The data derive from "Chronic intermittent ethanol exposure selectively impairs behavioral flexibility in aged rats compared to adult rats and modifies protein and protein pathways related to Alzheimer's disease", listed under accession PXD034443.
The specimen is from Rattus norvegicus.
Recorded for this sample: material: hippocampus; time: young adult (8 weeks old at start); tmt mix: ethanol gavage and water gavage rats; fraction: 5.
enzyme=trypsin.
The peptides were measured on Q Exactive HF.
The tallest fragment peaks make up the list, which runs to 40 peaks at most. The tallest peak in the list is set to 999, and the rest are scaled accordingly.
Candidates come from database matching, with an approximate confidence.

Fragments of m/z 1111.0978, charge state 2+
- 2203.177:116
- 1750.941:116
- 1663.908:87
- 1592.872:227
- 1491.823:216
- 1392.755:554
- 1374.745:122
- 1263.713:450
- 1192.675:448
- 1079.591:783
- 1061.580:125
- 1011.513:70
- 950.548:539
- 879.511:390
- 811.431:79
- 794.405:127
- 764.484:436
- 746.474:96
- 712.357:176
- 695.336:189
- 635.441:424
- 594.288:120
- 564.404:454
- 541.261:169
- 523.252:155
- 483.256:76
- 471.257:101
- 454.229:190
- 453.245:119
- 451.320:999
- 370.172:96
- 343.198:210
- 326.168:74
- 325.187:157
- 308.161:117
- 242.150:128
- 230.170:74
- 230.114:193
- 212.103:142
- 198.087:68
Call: QTLQSATVEAIEADEAIK(+304.21)
Probability correct: 99%
Mods: a TMTpro tag on K18 | Elemental formula: C89[13C]7H162N22[15N]2O35 | Precursor error: +0.0 ppm | Bond coverage: 16 of 17 | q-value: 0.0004 | Protein match: Protein phosphatase 3 catalytic subunit alpha (Ppp3ca, P63329) | Precursor neutral mass: 2220.181 Da
What each peak is: 451.32 is y1; 1079.59 is y7; 1392.76 is y10; 950.55 is y6; 564.40 is y2; 1263.71 is y9; 1192.68 is y8; 764.48 is y4; 635.44 is y3; 879.51 is y5; 1592.87 is y12; 1491.82 is y11; 343.20 is b3; 230.11 is b2; 454.23 is b4-NH3; 712.36 is b7-H2O; 541.26 is b5-NH3; 325.19 is b3-H2O; 212.10 is b2-H2O; 242.15 is int LQ; 1061.58 is y7-H2O; 1374.75 is y10-H2O; 453.25 is b4-H2O; 1750.94 is y14; 471.26 is b4; 746.47 is y4-H2O; 1663.91 is y13; 811.43 is b8-H2O; 326.17 is b3-NH3; 1011.51 is b10-H2O